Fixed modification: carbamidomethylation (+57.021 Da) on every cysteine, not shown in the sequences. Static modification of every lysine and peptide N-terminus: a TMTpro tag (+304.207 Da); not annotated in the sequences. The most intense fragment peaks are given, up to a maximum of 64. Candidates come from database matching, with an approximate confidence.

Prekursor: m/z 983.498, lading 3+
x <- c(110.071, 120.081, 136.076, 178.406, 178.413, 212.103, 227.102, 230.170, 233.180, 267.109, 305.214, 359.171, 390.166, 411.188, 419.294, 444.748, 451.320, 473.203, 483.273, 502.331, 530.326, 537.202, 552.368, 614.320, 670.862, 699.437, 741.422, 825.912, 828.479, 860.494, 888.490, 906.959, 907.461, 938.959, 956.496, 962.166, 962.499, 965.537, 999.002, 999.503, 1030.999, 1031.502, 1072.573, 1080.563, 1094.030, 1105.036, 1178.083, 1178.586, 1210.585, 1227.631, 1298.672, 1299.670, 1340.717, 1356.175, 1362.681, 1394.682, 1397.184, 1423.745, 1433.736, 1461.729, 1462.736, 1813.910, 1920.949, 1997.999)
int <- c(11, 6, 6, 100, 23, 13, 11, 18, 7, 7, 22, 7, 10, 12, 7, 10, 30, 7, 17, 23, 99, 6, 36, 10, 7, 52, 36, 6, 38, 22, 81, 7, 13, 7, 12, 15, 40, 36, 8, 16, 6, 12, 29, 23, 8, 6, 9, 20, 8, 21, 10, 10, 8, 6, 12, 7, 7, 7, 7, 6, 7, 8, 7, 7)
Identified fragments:
mz,ion
451.320,y1 +K
552.368,y2 +T
699.437,y3 +F
828.479,y4 +E
965.537,y5 +H
483.273,y5^2+
1080.563,y6 +D
1227.631,y7 +F
614.320,y7^2+
1340.717,y8 +I
670.862,y8^2+
825.912,y10^2+ +YM(+15.99)
938.959,y12^2+ +PE
1030.999,y14^2+ +PS
530.326,b2 +PQ
741.422,b4 +PN
888.490,b5 +F
1072.573,b7 +PS
1298.672,b9 +PE
1461.729,b10 +Y
1423.745,y9-64
906.959,y12-64^2+
999.002,y14-64^2+
502.331,a2
860.494,a5
1433.736,a10
962.166,precursor-64^3+
212.103,int(PN)
227.102,int(PE)
267.109,int(HE)
359.171,int(PNF)
390.166,int(PEY)
411.188,int(PSPE)
537.202,int(PEYM(+15.99))
110.071,H immonium
120.081,F immonium
136.076,Y immonium
305.214,cleaved tag
907.461,y12-64^2+ M+1
962.499,precursor-64^3+ M+1
999.503,y14-64^2+ M+1
1031.502,y14^2+ M+1
1299.670,b9 M+1
1462.736,b10 M+1
Best match: PQPNFPSPEYM(+15.99)IFDHEFTK
Probability: 0.99
Modifications: oxidation on M11 | Elemental formula: C125[13C]14H200N26[15N]4O38S | Theoretical neutral mass: 2947.4712 Da | Share of listed intensity explained: 75% | Source protein: General vesicular transport factor p115 (USO1, O60763) | Protein positions: 597-615 | Species: Homo sapiens | Order not fixed by the main ion series: P1-Q2, P3-N4, P6-S7, P8-E9

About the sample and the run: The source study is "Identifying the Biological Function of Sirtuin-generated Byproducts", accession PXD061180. Organism(s): Homo sapiens. Sample conditions: strain: HCT116; material: cell lysate; extract: soluble fraction after 48-58 °C heat gradient; multiplexed treatments: water control, O-acetyl-ADP-ribose, ADP-ribose, nicotinamide, NAD, AMP (1 mM each). Proteolytic enzyme: trypsin. Spectra from Orbitrap Fusion Lumos, fragmentation method HCD.